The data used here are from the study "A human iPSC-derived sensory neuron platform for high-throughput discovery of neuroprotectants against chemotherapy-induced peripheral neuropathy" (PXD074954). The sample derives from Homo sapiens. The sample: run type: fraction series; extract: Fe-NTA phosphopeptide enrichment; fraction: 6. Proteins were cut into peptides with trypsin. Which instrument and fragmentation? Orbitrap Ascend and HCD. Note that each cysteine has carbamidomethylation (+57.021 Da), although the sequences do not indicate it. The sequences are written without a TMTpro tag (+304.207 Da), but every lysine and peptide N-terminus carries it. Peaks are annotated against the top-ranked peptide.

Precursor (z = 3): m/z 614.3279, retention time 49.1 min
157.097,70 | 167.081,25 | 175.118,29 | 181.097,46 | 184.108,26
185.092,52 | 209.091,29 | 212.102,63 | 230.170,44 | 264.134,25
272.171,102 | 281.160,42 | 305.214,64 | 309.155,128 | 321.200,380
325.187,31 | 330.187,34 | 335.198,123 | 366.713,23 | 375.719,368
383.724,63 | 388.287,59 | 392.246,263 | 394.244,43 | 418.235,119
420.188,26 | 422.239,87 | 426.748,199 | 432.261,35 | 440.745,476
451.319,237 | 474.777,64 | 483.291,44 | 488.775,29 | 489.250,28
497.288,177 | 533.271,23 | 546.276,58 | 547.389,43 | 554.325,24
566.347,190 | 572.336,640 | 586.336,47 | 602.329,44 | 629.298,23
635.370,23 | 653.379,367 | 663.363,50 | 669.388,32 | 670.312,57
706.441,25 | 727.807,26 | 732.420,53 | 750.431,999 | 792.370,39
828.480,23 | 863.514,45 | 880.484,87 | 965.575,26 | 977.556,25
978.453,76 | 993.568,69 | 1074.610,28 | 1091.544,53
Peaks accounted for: y(1) at 451.32; y(2) at 566.35; y(3) at 653.38; y(4) at 750.43; y(4)²⁺ at 375.72; y(5) at 863.51; y(5)²⁺ at 432.26; y(6) at 977.56; y(7) at 1074.61; y(8)²⁺ at 586.34; b(1) at 392.25; b(3) at 670.31; b(6) at 978.45; b(7) at 1091.54; y(3)-H2O at 635.37; y(4)-H2O at 732.42; y(4)-H2O²⁺ at 366.71; b(3)-H3PO4 at 572.34; b(4)-H3PO4 at 669.39; b(6)-H3PO4 at 880.48; b(7)-H3PO4 at 993.57; int PS-CO at 157.10; int PS-H2O at 167.08; int PN-CO at 184.11; int PS at 185.09; int PN at 212.10; int PPN at 309.16; int PNL at 325.19; int PPNL at 422.24; cleaved tag at 305.21
Ranked matches:
1. SPT(ph)PPNLPSDK (very high)
Modifications: phosphorylation on T3 | Formula: C66[13C]14H132N15[15N]4O27P | Share of listed intensity explained: 62% | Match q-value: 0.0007 | Protein match: Rho GTPase-activating protein 32 (ARHGAP32, A7KAX9) | Residues: 1234-1244